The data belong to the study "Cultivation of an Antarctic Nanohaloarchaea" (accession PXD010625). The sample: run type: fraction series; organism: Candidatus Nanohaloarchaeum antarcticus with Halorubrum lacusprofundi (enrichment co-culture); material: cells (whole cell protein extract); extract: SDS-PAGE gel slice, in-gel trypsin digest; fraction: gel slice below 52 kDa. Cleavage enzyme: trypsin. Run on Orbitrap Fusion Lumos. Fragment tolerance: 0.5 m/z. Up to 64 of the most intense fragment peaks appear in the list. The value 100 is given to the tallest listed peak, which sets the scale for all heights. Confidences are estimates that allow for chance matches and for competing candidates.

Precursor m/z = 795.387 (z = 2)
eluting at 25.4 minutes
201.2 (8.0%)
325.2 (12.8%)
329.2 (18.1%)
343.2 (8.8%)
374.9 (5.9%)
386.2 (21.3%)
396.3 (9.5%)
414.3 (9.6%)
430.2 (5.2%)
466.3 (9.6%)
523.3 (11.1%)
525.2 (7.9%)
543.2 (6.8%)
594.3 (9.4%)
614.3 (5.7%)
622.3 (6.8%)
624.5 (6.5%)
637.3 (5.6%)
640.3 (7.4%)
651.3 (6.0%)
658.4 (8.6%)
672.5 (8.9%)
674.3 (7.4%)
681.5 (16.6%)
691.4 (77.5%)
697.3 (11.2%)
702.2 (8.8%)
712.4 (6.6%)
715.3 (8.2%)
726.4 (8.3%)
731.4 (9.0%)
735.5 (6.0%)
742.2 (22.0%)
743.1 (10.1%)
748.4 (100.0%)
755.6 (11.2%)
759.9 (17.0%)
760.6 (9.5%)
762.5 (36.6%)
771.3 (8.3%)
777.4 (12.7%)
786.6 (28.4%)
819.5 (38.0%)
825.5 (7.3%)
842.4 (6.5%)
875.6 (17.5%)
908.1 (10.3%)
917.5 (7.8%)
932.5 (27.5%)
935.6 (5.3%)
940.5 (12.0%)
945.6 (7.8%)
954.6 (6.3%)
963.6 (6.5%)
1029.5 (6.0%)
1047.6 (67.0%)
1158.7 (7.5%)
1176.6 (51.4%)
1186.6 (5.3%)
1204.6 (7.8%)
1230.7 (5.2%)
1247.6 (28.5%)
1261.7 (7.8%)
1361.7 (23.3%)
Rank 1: EVNAEDLAPGAH(cam)PGR
Conf.: 0.70
Marked peaks: y3 +PGR at 329.2, y4 +H(cam) at 523.3, y5 +A at 594.3, y6 +G at 651.3, y7 +P at 748.4, y7 2+ at 374.9, y8 +A at 819.5, y9 +L at 932.5, y10 +D at 1047.6, y11 +E at 1176.6, y12 +A at 1247.6, y12 2+ at 624.5, y13 +N at 1361.7, y13 2+ at 681.5, b3 +EVN at 343.2, b4 +A at 414.3, b5 +E at 543.2, b6 +D at 658.4, b7 +L at 771.3, b8 +A at 842.4, b12 at 1261.7, y10-H2O at 1029.5, y11-H2O at 1158.7, y12-NH3 at 1230.7, y13-H2O 2+ at 672.5, b3-H2O at 325.2, b4-H2O at 396.3, b5-H2O at 525.2, b6-H2O at 640.3, b8-NH3 at 825.5, a2 at 201.2, a4 at 386.2, precursor-H2O 2+ at 786.6